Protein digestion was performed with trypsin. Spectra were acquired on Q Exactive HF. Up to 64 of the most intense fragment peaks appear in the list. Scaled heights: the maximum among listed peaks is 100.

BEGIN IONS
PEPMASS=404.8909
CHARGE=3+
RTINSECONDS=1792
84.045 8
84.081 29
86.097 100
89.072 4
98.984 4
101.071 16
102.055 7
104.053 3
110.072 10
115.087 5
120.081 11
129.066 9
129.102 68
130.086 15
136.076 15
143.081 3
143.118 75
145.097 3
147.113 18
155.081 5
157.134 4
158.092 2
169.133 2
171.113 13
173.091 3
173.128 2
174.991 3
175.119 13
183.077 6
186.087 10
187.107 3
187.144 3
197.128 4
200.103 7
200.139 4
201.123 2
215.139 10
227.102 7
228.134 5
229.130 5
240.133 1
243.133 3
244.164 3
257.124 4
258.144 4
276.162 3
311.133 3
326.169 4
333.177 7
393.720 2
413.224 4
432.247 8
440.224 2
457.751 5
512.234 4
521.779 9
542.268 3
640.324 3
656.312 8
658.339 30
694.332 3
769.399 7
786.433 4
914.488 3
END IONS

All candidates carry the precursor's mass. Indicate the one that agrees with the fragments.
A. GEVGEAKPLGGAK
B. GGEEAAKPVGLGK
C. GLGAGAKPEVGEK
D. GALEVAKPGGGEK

C - GLGAGAKPEVGEK. For the b and y ions, the match counts are 1 for A, 1 for B, 11 for C and 3 for D.

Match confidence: 0.99
Peak labels: 147.113 (y1) | 333.177 (y3) | 432.247 (y4) | 658.339 (y6) | 786.433 (y7) | 393.720 (y7 2+) | 914.488 (y9) | 457.751 (y9 2+) | 521.779 (y11 2+) | 171.113 (b2) | 228.134 (b3) | 129.102 (y1-H2O) | 130.086 (y1-NH3) | 258.144 (y2-H2O) | 640.324 (y6-H2O) | 769.399 (y7-NH3) | 143.118 (a2) | 200.139 (a3) | 101.071 (int GA-CO) | 129.066 (int GA) | 186.087 (int GAG) | 200.103 (int AGA) | 227.102 (int PE) | 257.124 (int GAGA) | 326.169 (int PEV) | 512.234 (int PEVGE) | 84.045 (imm(E-H2O)) | 84.081 (imm(K-NH3)) | 86.097 (imm(L/I)) | 102.055 (imm(E))